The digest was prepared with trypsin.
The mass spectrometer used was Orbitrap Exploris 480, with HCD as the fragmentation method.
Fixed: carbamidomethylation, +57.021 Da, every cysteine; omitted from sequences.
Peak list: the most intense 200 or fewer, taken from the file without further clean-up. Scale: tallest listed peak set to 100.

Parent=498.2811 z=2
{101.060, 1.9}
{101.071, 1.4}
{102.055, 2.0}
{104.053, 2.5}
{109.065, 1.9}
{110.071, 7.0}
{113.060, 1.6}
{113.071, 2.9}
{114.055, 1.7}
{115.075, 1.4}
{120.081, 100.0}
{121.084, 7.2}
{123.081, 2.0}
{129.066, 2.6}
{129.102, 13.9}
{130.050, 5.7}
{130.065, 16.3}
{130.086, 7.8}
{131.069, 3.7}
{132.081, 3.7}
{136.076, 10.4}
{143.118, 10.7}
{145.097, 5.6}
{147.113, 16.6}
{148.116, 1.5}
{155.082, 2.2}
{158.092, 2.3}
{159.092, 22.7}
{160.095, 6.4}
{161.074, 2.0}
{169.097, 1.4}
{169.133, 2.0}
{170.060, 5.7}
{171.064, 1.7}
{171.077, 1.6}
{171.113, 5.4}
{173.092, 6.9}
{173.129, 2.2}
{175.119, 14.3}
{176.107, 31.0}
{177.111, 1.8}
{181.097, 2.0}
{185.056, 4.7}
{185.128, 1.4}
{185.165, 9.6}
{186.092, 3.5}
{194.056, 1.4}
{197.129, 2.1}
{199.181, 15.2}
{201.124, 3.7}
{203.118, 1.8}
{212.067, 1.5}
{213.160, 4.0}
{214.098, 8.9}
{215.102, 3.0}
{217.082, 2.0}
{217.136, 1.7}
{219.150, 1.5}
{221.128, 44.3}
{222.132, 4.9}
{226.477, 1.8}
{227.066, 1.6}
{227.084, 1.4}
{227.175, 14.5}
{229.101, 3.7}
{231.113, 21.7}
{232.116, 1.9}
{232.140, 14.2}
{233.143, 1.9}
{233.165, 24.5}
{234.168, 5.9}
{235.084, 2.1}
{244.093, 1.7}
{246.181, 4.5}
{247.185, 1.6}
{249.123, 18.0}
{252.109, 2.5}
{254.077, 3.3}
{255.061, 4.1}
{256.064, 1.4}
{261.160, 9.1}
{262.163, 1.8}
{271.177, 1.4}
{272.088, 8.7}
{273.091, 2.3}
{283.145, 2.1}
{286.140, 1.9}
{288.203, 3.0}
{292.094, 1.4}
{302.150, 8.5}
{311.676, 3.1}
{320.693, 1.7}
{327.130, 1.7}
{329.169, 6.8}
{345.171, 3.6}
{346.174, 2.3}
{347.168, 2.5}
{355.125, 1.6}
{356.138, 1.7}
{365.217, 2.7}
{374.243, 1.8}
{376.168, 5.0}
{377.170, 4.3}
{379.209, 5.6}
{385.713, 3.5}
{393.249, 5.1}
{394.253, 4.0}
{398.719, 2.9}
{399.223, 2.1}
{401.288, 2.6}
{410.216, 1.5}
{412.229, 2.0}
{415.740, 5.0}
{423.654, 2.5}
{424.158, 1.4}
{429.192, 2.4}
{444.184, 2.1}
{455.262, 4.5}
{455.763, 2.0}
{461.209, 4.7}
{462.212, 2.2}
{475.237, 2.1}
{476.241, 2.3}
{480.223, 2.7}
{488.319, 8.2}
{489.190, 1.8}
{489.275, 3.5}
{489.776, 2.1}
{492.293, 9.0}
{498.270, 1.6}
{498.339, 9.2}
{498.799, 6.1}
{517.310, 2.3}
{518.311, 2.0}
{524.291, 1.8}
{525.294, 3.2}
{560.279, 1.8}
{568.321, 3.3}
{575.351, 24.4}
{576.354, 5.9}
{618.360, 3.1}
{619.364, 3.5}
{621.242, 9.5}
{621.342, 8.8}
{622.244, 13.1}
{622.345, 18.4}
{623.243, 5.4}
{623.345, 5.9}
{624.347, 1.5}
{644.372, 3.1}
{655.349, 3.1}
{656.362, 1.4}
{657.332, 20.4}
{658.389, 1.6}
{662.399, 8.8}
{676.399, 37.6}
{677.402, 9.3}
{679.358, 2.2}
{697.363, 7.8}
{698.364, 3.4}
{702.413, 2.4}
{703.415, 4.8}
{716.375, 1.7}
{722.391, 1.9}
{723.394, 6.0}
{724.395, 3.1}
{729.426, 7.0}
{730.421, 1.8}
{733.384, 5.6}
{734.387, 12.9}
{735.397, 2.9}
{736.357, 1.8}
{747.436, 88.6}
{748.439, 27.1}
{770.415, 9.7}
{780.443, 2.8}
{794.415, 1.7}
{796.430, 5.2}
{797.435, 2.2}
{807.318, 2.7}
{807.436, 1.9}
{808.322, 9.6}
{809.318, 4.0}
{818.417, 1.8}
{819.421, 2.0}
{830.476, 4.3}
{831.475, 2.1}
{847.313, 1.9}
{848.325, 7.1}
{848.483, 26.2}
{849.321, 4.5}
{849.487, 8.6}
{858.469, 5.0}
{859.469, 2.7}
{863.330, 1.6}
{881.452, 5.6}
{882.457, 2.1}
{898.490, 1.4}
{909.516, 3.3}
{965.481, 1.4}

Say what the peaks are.
y1 +R at 175.119 | y2 +L at 288.203 | y3 +L at 401.288 | y4 +S at 488.319 | y5 +S at 575.351 | y6 +T at 676.399 | y7 +A at 747.436 | y8 +T at 848.483 | b2 +FT at 249.123 | y1-NH3 at 158.092 | y2-NH3 at 271.177 | y6-H2O at 658.389 | y7-H2O at 729.426 | y7-H2O^2 at 365.217 | y8-H2O at 830.476 | y8-H2O^2 at 415.740 | b2-H2O at 231.113 | b3-H2O at 302.150 | a2 at 221.128 | prec-H2O^2 at 489.275 | int TA-CO at 145.097 | int TA-H2O at 155.082 | int TA at 173.092 | int SL-CO at 173.129 | int SL at 201.124 | imm(F) at 120.081 | imm(F) 13C at 121.084 | a2 13C at 222.132 | b2-H2O 13C at 232.116 | prec-H2O^2 13C at 489.776 | y5 13C at 576.354 | y6 13C at 677.402 | y7 13C at 748.439 | y8-H2O 13C at 831.475 | y8 13C at 849.487

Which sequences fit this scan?
1. FTATSSLLR, secure
Likely interfering peptide: IILPVNDGR (2+, m/z 498.80): b2 at 227.175 | y2 at 232.140 | y3 at 347.168 | y4 at 461.209 | y5 at 560.279 | y6 at 657.332 | y7 at 770.415